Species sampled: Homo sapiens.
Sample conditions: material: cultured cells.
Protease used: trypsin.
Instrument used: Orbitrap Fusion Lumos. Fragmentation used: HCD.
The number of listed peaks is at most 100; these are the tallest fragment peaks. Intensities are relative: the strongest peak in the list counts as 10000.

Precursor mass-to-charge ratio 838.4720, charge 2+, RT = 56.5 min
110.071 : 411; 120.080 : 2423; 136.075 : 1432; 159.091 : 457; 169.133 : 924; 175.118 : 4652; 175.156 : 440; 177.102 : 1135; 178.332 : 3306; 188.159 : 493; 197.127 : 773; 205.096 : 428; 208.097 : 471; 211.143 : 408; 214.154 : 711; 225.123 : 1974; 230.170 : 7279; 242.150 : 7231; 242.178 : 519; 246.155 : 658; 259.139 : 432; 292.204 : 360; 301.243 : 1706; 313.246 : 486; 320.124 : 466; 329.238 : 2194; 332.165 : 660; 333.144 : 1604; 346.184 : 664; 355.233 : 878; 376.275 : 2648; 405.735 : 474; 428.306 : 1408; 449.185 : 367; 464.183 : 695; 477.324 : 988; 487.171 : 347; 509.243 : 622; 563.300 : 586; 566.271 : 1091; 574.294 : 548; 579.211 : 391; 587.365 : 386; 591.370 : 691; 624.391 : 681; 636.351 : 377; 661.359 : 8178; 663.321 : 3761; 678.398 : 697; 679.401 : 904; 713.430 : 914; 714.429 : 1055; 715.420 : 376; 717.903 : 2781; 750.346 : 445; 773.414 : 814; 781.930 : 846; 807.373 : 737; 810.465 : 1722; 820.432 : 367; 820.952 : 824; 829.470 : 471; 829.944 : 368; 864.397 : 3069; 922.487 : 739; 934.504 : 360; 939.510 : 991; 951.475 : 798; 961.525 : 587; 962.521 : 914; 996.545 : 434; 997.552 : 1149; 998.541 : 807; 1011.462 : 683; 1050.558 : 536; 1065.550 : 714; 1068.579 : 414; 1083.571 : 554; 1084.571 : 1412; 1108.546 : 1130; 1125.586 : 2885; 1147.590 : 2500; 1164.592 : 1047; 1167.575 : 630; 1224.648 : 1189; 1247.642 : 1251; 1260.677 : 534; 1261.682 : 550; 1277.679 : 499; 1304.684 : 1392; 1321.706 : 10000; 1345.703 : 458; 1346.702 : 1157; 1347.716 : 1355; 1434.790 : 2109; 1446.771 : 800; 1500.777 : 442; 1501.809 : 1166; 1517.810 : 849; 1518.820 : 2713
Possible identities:
- LQLPVWEYK[TMT6plex]DR 99%
Calculated monoisotopic mass: 1674.9296 Da; Bonds covered: 8 of 10
Fragment assignments: 175.118 is y1, 810.465 is y4, 939.510 is y5, 1125.586 is y6, 563.300 is y6^2, 1224.648 is y7, 1321.706 is y8, 661.359 is y8^2, 1434.790 is y9, 717.903 is y9^2, 781.930 is y10^2, 242.150 is b2, 355.233 is b3, 922.487 is y5-17, 1304.684 is y8-17, 773.414 is y10-17^2, 225.123 is b2-17, 214.154 is a2, 829.470 is prec-18^2, 169.133 is int PV-28, 197.127 is int PV, 211.143 is int LP, 636.351 is int YK[TMT6plex]D, 136.075 is Y immonium, 159.091 is W immonium, 230.170 is whole tag